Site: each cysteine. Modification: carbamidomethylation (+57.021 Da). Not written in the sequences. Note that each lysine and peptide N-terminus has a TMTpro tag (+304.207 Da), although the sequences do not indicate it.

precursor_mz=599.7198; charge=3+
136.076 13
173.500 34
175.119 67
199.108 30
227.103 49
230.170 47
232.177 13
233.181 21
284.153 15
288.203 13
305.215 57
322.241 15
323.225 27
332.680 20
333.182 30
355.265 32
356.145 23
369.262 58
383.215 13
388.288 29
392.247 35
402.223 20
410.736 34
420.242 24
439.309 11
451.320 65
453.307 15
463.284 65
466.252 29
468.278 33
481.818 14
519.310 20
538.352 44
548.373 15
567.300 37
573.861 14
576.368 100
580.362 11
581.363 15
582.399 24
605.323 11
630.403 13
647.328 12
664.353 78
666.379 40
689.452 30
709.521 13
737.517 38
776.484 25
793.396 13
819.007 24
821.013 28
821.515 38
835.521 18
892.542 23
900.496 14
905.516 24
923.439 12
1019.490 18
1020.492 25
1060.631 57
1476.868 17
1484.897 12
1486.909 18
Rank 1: KPAGPSISK
Probability correct: 99%
Formula: C63[13C]21H144N14[15N]6O21
Precursor error: +1.9 ppm
Share of listed intensity explained: 23%
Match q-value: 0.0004
Measured neutral mass: 1796.138 Da
Identified fragments:
y1 +K	451.320
y2 +S	538.352
y5 +PSI	835.521
y6 +G	892.542
y8 +PA	1060.631
b1 +K	737.517
b1(2+)	369.262
b3(2+) +PA	453.307
b4(2+) +G	481.818
b6(2+) +PS	573.861
b7(2+) +I	630.403
a1	709.521
intact tag	305.215
Probably mixed in: SALLSPEEPPASHR (3+), giving y1 175.119, b2 463.284, y5 567.300, b3 576.368, y6 664.353, b4 689.452, b5 776.484, y7 793.396, y9 1019.490

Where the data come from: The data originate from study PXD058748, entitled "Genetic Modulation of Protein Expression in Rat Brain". Taxonomy: Rattus norvegicus. Sample details: material: whole brain. Digestion protease: trypsin. Recorded with HCD fragmentation (instrument: Orbitrap Fusion).